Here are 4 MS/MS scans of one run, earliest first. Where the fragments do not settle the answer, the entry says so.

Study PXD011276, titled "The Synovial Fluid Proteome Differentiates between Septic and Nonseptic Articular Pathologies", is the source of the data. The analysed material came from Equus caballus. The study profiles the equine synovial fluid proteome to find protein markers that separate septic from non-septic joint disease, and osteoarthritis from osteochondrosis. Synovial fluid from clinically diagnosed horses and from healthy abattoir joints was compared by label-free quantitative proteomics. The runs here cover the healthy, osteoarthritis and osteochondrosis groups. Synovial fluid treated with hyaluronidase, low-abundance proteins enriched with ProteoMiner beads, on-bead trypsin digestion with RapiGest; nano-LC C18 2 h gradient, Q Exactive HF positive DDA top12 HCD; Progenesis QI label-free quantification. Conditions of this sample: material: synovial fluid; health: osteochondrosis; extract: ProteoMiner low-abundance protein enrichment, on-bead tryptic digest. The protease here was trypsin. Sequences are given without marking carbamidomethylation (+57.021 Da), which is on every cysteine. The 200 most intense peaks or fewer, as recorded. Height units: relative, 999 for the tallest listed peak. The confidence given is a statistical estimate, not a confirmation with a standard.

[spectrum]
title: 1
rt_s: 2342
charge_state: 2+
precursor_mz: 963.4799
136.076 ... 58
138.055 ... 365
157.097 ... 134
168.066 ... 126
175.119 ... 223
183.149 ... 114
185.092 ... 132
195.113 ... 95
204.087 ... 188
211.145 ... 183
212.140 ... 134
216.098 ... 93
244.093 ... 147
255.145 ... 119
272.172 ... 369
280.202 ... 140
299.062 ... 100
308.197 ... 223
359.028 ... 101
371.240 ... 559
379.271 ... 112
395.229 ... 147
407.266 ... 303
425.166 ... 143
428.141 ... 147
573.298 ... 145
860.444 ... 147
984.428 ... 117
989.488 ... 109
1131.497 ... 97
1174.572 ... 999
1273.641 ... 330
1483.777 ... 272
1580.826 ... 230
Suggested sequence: EESPPLVGQQ[Deamidated]STVSDVPR (0.95)
Identified fragments:
  1174.572 y11
  371.240 y3
  272.172 y2
  1273.641 y12
  407.266 PPLV internal
  1483.777 y14
  1580.826 y15
  175.119 y1
  308.197 PPL internal
  211.145 PL internal
  395.229 SPPL internal
  860.444 y8
  573.298 y5
  425.166 b4-H2O
  157.097 VG internal
  185.092 SP internal
  255.145 y2-NH3
  183.149 PL-CO internal
  989.488 y9
  195.113 PP internal

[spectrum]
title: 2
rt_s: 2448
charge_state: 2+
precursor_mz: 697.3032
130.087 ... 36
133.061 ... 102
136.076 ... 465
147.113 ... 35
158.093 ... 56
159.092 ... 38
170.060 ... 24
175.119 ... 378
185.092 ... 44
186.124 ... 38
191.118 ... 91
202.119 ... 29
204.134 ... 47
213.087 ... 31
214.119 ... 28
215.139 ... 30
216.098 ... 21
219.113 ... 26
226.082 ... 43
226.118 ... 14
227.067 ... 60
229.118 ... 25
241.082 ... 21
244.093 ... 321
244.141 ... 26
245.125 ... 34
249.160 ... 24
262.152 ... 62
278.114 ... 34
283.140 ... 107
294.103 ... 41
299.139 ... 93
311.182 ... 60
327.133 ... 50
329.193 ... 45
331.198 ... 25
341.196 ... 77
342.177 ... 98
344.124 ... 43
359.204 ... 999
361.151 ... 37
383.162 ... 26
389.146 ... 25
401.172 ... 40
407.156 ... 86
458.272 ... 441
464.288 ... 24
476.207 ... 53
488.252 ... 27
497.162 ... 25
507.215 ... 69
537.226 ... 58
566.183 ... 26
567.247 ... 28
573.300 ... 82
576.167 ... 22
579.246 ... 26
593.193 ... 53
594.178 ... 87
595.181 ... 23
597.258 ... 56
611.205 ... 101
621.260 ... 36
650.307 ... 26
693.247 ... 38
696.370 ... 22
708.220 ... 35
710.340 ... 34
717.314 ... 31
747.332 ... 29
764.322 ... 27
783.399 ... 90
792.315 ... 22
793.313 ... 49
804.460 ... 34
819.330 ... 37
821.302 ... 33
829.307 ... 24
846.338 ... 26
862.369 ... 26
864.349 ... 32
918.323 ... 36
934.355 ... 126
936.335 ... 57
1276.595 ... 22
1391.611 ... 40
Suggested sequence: none found

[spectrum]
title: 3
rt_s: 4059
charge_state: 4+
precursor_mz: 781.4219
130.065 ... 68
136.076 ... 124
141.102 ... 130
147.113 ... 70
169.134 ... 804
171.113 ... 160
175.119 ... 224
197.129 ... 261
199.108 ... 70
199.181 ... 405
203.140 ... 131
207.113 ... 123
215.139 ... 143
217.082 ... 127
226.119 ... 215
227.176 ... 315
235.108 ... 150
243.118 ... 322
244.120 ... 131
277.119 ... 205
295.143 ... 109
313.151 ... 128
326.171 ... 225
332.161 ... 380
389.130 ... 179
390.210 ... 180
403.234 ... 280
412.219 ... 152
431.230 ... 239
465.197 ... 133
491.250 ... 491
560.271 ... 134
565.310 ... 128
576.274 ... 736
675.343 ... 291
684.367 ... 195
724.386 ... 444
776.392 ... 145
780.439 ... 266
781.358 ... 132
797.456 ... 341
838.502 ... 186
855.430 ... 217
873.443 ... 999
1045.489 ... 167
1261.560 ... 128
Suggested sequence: ANKQELLPAGSVSLIILLTDGDPTVGETNR via the M+1 peak (0.90)
Identified fragments:
  873.443 y8
  576.274 y5
  797.456 b7
  675.343 y6
  175.119 y1
  855.430 y8-H2O
  226.119 PAG internal
  684.367 b6
  390.210 y3
  389.130 TDGD internal
  1045.489 y10
  412.219 PAGSV internal
  776.392 y7
  313.151 PAGS internal
  1261.560 y12

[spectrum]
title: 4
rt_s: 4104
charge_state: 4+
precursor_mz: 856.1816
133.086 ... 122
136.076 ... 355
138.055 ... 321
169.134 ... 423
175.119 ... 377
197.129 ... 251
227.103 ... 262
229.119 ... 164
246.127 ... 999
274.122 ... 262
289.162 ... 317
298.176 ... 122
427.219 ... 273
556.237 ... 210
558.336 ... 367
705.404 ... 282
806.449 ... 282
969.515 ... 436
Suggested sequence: CLPVTEPEN[Deamidated]GRLISSALELDQEYTFGQVVR (0.50) or CLPVTEPENGRLISSALELDQEYTFGQVVR via the M+1 peak (0.05)
Deamidation and a 13C precursor both add about 1 Da.
Identified fragments, taking the likeliest candidate:
  246.127 a2
  969.515 y8
  169.134 PV-CO internal
  175.119 y1
  558.336 y5
  136.076 imm. Y
  705.404 y6
  806.449 y7
  427.219 PVTE internal
  227.103 EP internal
  274.122 b2
  197.129 PV internal
  229.119 LD internal
  298.176 PVT internal